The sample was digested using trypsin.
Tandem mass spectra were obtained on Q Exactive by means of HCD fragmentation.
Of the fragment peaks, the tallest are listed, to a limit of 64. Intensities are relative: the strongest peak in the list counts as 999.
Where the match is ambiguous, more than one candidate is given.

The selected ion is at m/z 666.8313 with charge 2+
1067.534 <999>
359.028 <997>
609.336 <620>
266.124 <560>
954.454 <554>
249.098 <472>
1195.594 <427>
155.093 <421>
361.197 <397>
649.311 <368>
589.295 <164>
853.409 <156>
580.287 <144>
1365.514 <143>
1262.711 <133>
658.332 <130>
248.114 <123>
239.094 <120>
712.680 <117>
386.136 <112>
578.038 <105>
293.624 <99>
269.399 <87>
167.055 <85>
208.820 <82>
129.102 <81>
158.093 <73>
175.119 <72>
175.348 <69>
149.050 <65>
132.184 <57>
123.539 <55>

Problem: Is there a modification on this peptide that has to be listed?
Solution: Nope.

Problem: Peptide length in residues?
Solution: A total of 11 residues.

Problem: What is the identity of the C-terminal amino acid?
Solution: Arginine (R)

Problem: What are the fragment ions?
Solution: 175.119 = y1 | 609.336 = y5 | 853.409 = y7 | 954.454 = y8 | 1067.534 = y9 | 1195.594 = y10 | 266.124 = b2 | 158.093 = y1-NH3 | 589.295 = y10-H2O(2+) | 248.114 = b2-H2O | 249.098 = b2-NH3 | 361.197 = b3-H2O

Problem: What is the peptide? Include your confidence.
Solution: HQLTEDYITGR, probability 99%

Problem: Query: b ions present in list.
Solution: b2.

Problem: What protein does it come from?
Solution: Phosphate ABC transporter ATP-binding protein (THSYN_05745, A0A2K8U4J4), residues 275 to 285.

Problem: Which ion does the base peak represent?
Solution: What appears at m/z 1067.534 is y9, namely the last 9 residues (LTEDYITGR), charge 1+.